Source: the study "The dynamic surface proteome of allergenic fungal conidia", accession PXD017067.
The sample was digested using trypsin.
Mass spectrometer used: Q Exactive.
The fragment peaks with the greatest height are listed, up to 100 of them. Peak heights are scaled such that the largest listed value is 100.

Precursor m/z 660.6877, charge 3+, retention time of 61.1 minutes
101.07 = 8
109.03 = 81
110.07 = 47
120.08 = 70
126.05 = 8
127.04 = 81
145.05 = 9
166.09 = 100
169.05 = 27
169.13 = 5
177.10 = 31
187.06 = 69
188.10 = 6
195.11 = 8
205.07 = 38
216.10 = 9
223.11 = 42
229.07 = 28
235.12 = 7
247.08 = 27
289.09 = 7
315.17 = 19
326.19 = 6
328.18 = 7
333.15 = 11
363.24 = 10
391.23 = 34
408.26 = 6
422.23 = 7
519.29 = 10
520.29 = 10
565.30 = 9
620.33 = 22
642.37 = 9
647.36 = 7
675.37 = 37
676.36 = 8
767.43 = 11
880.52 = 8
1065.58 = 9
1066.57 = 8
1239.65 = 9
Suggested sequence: NTVIHPPPVFHPPPVQGF [85%]
Modifications: none | Molecular formula: C96H138N24O22 | Theoretical neutral mass: 1979.0418 Da | Protein: GPI anchored protein, putative (AFUA_4G09600, Q4WPK6) | Protein positions: 447-464 | Observed mass: 1979.041 Da | Order taken from the database: N1-T2, I4-H5, P6-H11, P12-Q16
Marked peaks: Q immonium 101.07 | H immonium 110.07 | F immonium 120.08 | y_1 166.09 | a_2 188.10 | b_2 216.10 | y_2 223.11 | b_3 315.17 | y_3-H2O 333.15 | internal PPPV 391.23 | internal PPPVQ 519.29 | b_5 565.30 | b_11^2 620.33 | b_11 1239.65